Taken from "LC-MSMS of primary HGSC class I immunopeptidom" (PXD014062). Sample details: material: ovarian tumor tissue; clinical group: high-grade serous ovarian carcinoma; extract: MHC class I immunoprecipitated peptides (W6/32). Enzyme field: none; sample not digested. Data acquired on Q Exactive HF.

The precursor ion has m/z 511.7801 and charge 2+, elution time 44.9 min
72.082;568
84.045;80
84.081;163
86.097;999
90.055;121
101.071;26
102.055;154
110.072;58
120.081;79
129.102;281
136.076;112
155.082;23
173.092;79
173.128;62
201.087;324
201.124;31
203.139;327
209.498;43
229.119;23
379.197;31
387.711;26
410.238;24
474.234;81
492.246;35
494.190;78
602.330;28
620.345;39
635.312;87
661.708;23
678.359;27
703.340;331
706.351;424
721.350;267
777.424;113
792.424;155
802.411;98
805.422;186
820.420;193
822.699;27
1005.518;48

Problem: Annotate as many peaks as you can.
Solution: 86.097 = L/I immonium | 72.082 = V immonium | 703.340 = b6-18 | 203.139 = y2 | 201.087 = b2 | 721.350 = b6 | 820.420 = b7 | 84.081 = K-17 immonium | 792.424 = a7 | 102.055 = E immonium | 90.055 = y1 | 136.076 = Y immonium | 802.411 = b7-18 | 474.234 = b4-18 | 84.045 = E-18 immonium | 173.092 = a2 | 173.128 = TV-28 internal | 492.246 = b4 | 201.124 = TV internal | 101.071 = Q immonium

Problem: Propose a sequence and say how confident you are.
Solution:
  AEKYQTVIA: 0.99

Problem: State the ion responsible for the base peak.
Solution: The ion L/I immonium gives the peak at m/z 86.097; it corresponds to the immonium ion of leucine or isoleucine.

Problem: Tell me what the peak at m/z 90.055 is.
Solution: The annotation at m/z 90.055 is y1, which stands for the last residue (A), charge 1+.